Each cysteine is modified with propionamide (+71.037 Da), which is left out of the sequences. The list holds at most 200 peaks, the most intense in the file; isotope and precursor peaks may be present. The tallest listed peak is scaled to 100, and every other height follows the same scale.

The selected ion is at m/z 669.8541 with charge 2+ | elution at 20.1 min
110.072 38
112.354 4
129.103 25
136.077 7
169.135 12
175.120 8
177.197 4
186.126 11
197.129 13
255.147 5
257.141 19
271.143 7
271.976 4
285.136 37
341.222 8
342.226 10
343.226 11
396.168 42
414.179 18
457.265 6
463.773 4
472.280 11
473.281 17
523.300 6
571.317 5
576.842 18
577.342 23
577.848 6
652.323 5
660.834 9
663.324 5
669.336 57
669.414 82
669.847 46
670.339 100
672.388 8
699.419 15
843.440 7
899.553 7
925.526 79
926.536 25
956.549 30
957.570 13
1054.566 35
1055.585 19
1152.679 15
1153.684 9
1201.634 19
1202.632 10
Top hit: HFEPGVLAQANR
Confidence in the match: probable, 90%
Modifications: none
Chemical formula: C59H91N19O17
Calculated monoisotopic mass: 1337.6840 Da
Error: +7.2 ppm
Matched intensity: 36%
Bonds covered: 5 of 11
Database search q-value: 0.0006
Protein: Mg-protoporphyrin IX chelatase (SAMN02745219_01188, A0A1M6EGB9)
Protein positions: 125-136
Precursor neutral mass: 1337.694 Da
Stretches of unproven order: P4-V6, L7-N11
Annotation:
y9	925.526
b3-H2O	396.168
imm(H)	110.072
b2	285.136
y10	1054.566
y9 13C	926.536
a2	257.141
y11	1201.634
b3	414.179
y11 13C	1202.632
y1	175.120
y6	672.388
int(GVLA)	341.222
int(AQA)	271.143

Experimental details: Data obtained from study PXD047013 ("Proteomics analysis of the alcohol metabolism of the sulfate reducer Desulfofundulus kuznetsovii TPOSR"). Organism of origin: Desulfofundulus sp. TPOSR. Proteins were digested with trypsin. MS instrument: Orbitrap Exploris 480 | fragmentation: HCD.